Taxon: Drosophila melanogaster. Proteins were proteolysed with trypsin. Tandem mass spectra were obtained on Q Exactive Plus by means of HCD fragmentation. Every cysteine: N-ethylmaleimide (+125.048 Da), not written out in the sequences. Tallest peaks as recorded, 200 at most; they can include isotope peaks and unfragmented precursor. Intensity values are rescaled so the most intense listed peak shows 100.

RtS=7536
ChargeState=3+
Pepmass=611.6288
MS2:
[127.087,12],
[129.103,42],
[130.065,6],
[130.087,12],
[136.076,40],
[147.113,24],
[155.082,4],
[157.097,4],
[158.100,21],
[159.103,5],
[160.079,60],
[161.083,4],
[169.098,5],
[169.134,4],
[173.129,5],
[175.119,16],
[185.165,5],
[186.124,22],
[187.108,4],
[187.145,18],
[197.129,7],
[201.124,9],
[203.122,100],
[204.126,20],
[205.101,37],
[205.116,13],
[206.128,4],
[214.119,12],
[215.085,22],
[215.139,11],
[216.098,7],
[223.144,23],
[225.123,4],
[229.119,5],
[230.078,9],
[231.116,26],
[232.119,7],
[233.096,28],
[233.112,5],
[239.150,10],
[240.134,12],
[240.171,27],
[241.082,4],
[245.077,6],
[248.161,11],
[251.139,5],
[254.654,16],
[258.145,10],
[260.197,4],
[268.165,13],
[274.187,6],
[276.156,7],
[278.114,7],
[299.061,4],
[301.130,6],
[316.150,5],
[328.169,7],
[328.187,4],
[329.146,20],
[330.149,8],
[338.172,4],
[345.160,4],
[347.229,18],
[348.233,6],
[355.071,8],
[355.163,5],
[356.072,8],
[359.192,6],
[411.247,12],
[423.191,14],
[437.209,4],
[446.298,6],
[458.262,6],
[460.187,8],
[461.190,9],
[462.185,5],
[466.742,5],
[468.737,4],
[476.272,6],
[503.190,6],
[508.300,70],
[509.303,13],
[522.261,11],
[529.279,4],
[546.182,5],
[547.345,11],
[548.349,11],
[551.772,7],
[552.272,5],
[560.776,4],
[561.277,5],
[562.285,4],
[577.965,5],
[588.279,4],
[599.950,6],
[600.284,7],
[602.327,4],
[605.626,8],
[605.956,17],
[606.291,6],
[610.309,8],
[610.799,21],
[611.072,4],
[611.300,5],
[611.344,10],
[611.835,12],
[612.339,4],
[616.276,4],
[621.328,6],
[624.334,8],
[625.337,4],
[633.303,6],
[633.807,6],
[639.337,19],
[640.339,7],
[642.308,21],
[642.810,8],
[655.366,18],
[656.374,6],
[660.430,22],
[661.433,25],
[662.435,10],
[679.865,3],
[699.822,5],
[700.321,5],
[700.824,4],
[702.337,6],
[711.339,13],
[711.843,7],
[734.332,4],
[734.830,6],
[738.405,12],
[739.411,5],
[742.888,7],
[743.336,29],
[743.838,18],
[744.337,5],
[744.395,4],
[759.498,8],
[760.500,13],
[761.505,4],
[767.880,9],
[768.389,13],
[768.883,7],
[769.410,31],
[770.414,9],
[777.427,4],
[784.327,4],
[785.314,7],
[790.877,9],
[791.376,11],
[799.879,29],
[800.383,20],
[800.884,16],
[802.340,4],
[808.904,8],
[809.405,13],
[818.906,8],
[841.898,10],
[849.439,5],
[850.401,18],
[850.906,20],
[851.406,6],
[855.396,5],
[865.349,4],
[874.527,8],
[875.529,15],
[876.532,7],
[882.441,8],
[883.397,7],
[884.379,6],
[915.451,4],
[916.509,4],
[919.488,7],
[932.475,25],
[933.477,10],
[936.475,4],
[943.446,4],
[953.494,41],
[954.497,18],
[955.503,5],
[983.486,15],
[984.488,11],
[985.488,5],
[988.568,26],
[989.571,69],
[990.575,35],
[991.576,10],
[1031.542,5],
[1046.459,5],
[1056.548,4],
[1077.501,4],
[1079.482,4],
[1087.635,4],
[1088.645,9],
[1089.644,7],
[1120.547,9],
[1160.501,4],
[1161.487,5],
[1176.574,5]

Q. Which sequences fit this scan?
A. QKDWDEVYNFPHVR
Confidence: firm

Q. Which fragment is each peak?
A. 136.076 is immonium Y, 175.119 is y1+, 206.128 is y3++, 239.150 is b2-H2O+, 240.134 is b2-NH3+, 254.654 is y4++, 274.187 is y2+, 328.187 is y5++, 355.163 is b3-NH3+, 411.247 is y3+, 466.742 is y7++, 508.300 is y4+, 509.303 is y4+ iso1, 605.626 is p-H2O+++, 605.956 is p-NH3+++, 606.291 is p-NH3+++ iso1, 655.366 is y5+, 656.374 is y5+ iso1, 769.410 is y6+, 770.414 is y6+ iso1, 784.327 is b6-H2O+, 785.314 is b6-NH3+, 802.340 is b6+, 883.397 is b7-H2O+, 884.379 is b7-NH3+, 915.451 is y7-NH3+, 932.475 is y7+, 933.477 is y7+ iso1, 1031.542 is y8+, 1046.459 is b8-H2O+, 1160.501 is b9-H2O+, 1161.487 is b9-NH3+

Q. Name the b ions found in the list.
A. b6.

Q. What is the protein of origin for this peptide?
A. Glutamate synthase [NADH] (Glts, M9NFH8), residues 1644 to 1657 (shared; other genes: 1).

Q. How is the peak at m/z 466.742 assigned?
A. The peak at m/z 466.742 is the ion y7++, which here means the last 7 residues (YNFPHVR), charge 2+.